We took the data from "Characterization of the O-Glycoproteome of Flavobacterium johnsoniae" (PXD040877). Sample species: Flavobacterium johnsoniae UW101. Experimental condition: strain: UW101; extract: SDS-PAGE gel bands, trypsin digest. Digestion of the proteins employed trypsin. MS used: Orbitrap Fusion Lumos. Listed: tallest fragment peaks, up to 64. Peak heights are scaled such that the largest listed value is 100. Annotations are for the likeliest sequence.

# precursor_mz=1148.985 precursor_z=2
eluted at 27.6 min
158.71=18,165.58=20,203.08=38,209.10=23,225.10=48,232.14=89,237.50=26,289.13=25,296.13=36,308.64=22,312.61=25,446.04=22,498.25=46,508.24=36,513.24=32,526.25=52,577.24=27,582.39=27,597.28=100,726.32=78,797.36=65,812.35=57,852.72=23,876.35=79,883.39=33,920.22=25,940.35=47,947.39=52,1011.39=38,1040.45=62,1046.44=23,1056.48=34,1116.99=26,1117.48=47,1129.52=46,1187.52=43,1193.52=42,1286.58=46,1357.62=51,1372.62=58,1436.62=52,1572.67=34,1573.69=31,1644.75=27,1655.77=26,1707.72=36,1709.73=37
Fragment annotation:
| m/z | ion |
|---|---|
| 203.08 | b2 |
| 232.14 | y2 |
| 296.13 | internal SHA |
| 498.25 | a5 |
| 508.24 | b5-H2O |
| 526.25 | b5 |
| 577.24 | y5-CH4SO |
| 597.28 | b6 |
| 726.32 | b7 |
| 797.36 | b8 |
| 876.35 | y8-CH4SO |
| 940.35 | y8 |
| 947.39 | y9-CH4SO |
| 1011.39 | y9 |
| 1040.45 | b11 |
| 1187.52 | b12 |
| 1193.52 | y11-CH4SO |
| 1286.58 | b13 |
| 1357.62 | b14 |
| 1436.62 | y14-CH4SO |
| 1707.72 | y17-CH4SO |
Peptide: MAVSHAEAGADFVAPSDM[Oxidation]M[Oxidation]DGR (strong)
Mods: oxidation on M18 and oxidation on M19
Elemental formula: C93H145N27O35S3
Backbone bonds with an ion: 10 of 21
Taxon: Flavobacterium johnsoniae
Neutral mass: 2295.955 Da